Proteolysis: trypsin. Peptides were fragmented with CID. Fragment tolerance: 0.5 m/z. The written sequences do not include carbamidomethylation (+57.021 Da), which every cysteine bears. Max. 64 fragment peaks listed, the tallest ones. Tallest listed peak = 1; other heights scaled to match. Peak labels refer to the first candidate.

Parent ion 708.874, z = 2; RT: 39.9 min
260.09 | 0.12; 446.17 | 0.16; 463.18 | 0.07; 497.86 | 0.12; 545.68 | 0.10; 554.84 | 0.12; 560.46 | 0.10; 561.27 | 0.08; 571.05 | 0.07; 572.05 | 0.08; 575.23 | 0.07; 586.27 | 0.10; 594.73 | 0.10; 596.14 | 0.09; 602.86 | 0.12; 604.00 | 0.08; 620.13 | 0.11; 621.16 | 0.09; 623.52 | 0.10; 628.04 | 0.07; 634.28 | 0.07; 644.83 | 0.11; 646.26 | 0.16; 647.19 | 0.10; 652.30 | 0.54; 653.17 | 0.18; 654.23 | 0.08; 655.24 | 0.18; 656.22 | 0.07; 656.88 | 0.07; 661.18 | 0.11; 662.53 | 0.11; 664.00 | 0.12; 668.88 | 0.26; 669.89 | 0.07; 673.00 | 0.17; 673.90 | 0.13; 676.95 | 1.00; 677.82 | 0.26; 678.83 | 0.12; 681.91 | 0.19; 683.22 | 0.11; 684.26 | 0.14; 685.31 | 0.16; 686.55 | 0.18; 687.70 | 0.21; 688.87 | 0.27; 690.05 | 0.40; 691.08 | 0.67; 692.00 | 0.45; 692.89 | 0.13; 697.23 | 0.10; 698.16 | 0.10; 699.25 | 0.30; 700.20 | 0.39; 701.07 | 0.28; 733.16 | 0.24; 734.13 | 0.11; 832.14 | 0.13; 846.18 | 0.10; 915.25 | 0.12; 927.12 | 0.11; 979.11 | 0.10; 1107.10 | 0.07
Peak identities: 260.09 y(2)+ +LK | 446.17 y(4)+ +GE | 575.23 y(5)+ +E | 646.26 y(6)+ +A | 733.16 y(7)+ +S | 652.30 y(12)++ | 684.26 b(6)+ | 700.20 p-H2O++ | 734.13 y(7)+ isotope
Interpretation: LPVQM[+15.9949]VSAEGELK
Est. probability: 99%
Mods: oxidation on M5; Bonds covered: 6 of 12; Residues the ladder does not order: P2-V6, G10-E11, L12-K13